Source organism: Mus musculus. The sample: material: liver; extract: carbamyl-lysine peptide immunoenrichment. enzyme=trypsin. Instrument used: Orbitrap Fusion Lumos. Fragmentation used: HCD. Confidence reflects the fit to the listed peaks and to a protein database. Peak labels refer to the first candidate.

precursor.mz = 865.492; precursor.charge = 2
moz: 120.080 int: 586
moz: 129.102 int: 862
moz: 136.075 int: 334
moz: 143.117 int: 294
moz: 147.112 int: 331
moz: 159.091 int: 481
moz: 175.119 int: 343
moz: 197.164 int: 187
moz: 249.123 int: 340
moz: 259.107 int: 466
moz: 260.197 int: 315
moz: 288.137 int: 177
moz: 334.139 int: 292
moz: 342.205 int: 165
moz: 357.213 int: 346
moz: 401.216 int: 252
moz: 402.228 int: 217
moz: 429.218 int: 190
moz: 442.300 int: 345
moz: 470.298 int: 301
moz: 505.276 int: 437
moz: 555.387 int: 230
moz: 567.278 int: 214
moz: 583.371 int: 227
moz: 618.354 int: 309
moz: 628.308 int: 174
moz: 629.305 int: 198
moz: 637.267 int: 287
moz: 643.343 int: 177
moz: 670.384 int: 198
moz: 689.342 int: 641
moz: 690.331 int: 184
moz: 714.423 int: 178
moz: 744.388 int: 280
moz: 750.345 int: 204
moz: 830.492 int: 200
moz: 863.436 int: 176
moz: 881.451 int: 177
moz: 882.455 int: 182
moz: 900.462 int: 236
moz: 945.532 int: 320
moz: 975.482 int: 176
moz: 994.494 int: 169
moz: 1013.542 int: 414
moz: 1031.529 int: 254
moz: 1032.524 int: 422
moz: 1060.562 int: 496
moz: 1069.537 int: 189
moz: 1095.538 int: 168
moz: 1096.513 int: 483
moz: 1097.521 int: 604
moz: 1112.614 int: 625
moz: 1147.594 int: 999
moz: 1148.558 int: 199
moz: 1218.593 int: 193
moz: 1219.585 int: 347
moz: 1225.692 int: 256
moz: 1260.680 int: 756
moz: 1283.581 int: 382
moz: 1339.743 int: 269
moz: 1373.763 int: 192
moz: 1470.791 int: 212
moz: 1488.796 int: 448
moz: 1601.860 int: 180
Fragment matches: 147.112 (y1); 260.197 (y2); 505.276 (y4); 618.354 (y5); 945.532 (y8); 1060.562 (y9); 1147.594 (y10); 1260.680 (y11); 1373.763 (y12); 1488.796 (y13); 1601.860 (y14); 357.213 (b3); 470.298 (b4); 583.371 (b5); 900.462 (b8); 1013.542 (b9); 1112.614 (b10); 1225.692 (b11); 1339.743 (b12); 670.384 (b12^2); 1470.791 (b13); 129.102 (y1-H2O); 882.455 (b8-H2O); 442.300 (a4); 555.387 (a5)
Assignment: KLDILSN(+0.98)DLVINMLK
Confidence: 0.99
Modified residues: deamidation on N7; Elemental formula: C77H136N18O24S; Theoretical neutral mass: 1728.9696 Da; Matched intensity: 46%; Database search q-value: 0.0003; Order not fixed by the main ion series: none